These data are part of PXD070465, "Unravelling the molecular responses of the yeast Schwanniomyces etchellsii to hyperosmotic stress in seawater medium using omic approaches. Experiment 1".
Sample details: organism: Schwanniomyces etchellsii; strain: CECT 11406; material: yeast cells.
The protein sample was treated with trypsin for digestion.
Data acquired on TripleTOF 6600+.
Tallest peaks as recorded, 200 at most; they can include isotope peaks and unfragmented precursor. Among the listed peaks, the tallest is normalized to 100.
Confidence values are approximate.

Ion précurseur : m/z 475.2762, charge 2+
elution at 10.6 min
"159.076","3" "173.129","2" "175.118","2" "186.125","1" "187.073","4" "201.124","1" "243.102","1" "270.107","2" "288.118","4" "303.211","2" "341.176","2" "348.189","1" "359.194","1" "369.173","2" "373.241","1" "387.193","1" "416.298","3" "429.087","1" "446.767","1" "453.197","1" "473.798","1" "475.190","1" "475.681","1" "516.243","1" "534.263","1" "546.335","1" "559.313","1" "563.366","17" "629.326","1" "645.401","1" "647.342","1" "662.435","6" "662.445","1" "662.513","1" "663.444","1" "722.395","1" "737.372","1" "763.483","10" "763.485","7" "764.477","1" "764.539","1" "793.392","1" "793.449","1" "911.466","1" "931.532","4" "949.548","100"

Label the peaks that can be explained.
prec 949.55; y4 563.37; y6 763.48; y5 662.44; b3 288.12; b2 187.07; y3 416.30; a2 159.08; b4-H2O 369.17; y2 303.21; b3-H2O 270.11; y1 175.12; y6-H2O++ 373.24; y7++ 446.77; int TVF 348.19; b5-H2O 516.24; b6 647.34; y4-NH3 546.34; b6-H2O 629.33; y5-NH3 645.40

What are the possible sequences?
- GETVFLKR (prob. 0.99)

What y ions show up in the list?
y1, y2, y3, y4, y5, y6 and y7.

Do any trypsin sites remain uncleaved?
Cleavage was missed after K7, for a total of 1.